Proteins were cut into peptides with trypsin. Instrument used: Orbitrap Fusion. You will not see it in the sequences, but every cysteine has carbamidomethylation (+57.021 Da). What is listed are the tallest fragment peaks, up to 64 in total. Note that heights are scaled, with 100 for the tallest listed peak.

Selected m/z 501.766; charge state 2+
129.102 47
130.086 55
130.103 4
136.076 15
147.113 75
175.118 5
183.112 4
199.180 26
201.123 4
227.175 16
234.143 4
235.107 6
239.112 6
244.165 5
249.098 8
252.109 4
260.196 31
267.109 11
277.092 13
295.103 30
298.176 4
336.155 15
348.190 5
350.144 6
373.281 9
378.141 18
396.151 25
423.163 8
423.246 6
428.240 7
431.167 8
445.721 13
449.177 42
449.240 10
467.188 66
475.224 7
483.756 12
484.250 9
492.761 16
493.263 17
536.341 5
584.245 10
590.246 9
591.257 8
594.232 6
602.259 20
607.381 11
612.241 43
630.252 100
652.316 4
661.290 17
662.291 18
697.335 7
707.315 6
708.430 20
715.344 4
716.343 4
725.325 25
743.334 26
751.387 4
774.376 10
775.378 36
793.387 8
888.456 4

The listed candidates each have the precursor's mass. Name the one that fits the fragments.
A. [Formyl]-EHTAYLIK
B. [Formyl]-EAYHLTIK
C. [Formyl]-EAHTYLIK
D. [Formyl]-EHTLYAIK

(A)
The b and y ions that match come to 12 for A, 4 for B, 8 for C and 8 for D.

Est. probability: 90%
Assigned peaks: 129.102 -> y1-H2O+; 130.086 -> y1-NH3+; 136.076 -> Imm-Y; 147.113 -> y1+; 199.180 -> int. LI-CO; 227.175 -> int. LI; 235.107 -> int. AY; 239.112 -> int. HT; 260.196 -> y2+; 267.109 -> a2+; 277.092 -> b2-H2O+; 295.103 -> b2+; 336.155 -> int. TAY; 348.190 -> int. AYL; 373.281 -> y3+; 378.141 -> b3-H2O+; 396.151 -> b3+; 423.246 -> y7++; 449.177 -> b4-H2O+; 449.240 -> int. TAYL; 467.188 -> b4+; 492.761 -> precursor-H2O++; 493.263 -> precursor-H2O++ isotope; 536.341 -> y4+; 602.259 -> a5+; 607.381 -> y5+; 612.241 -> b5-H2O+; 630.252 -> b5+; 708.430 -> y6+; 715.344 -> a6+; 725.325 -> b6-H2O+; 743.334 -> b6+